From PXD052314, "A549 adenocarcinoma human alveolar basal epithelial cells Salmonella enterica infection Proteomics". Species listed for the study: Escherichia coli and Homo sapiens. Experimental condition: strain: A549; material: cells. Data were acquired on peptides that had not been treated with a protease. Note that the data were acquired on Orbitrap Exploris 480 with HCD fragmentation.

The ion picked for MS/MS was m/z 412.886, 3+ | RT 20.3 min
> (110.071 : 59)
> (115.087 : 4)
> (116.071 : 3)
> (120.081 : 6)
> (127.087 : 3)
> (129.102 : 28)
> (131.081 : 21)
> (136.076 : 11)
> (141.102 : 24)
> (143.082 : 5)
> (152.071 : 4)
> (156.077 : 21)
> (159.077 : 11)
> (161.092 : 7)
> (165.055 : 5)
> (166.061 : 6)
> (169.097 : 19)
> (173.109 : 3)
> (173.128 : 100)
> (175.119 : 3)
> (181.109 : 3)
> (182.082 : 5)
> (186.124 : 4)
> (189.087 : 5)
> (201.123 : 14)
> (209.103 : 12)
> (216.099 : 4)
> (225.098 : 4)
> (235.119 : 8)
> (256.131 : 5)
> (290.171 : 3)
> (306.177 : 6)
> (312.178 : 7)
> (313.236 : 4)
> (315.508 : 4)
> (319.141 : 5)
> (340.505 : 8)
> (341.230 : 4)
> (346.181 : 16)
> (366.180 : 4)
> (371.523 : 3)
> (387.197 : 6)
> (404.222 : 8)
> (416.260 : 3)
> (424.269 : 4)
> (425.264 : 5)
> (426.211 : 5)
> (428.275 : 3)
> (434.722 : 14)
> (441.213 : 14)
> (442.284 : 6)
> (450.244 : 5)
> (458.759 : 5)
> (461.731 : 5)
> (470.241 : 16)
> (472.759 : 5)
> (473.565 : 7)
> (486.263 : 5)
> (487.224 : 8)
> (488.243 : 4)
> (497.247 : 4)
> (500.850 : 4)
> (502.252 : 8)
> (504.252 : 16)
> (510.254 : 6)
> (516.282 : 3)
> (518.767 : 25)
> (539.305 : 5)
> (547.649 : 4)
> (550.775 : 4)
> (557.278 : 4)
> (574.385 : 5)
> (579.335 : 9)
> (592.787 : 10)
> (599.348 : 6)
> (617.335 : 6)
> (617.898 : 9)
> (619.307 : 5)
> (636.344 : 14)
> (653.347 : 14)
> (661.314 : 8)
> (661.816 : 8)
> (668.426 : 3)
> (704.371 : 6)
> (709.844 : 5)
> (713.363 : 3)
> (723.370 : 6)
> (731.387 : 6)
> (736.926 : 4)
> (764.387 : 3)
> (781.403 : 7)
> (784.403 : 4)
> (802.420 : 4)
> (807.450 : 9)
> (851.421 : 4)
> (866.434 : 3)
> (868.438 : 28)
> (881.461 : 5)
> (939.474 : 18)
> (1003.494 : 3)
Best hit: SLPASQNNLRH - 99%
Bonds covered: 9 of 10; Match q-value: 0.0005; Source protein: ADP-ribosylation factor-like protein 2-binding protein (ARL2BP, Q9Y2Y0); Position in protein: 153-163
Ion assignments: 156.08 (y1) | 312.18 (y2) | 425.26 (y3) | 539.31 (y4) | 653.35 (y5) | 781.40 (y6) | 868.44 (y7) | 434.72 (y7 2+) | 939.47 (y8) | 470.24 (y8 2+) | 518.77 (y9 2+) | 346.18 (y9 3+) | 201.12 (b2) | 764.39 (y6-NH3) | 426.21 (y7-NH3 2+) | 461.73 (y8-NH3 2+) | 510.25 (y9-NH3 2+) | 173.13 (a2) | 256.13 (internal PAS) | 110.07 (imm(H))
Looks chimeric with: RALTHIDHSLSRQN, charge 4, m/z 412.72; its peaks: 341.23 (b3) | 504.25 (y4) | 579.34 (b5) | 617.34 (y5) | 704.37 (y6) | 807.45 (b7)